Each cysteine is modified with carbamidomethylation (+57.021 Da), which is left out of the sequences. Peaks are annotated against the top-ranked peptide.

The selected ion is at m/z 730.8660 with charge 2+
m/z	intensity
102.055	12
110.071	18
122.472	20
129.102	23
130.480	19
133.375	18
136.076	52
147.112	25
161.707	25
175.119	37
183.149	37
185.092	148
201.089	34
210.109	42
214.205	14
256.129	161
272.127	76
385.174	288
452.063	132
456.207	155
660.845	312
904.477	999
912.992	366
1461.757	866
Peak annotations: 102.06 [E immonium], 129.10 [y1-H2O], 147.11 [y1], 185.09 [b2], 201.09 [int. AE], 256.13 [b3], 385.17 [b4], 456.21 [b5], 904.48 [y8]
Proposed sequence: [+42.0106]-AAAEATPLEAAFEK
How sure: 0.90
Mods: acetylation on the N-terminus; Matched intensity: 48%; Cleavages seen: 6 of 13; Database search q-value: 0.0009; Organism: Chlamydomonas reinhardtii; Measured neutral mass: 1459.717 Da

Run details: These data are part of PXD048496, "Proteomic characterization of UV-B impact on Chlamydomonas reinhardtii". In terms of species, the sample is from Chlamydomonas reinhardtii. Conditions of this sample: material: cells, membrane-enriched pellet; treatment: control (UV-B blocked); time: 16 h; medium: High Salt Medium. Proteins were subjected to digestion with trypsin. Analysis was carried out on Q Exactive HF.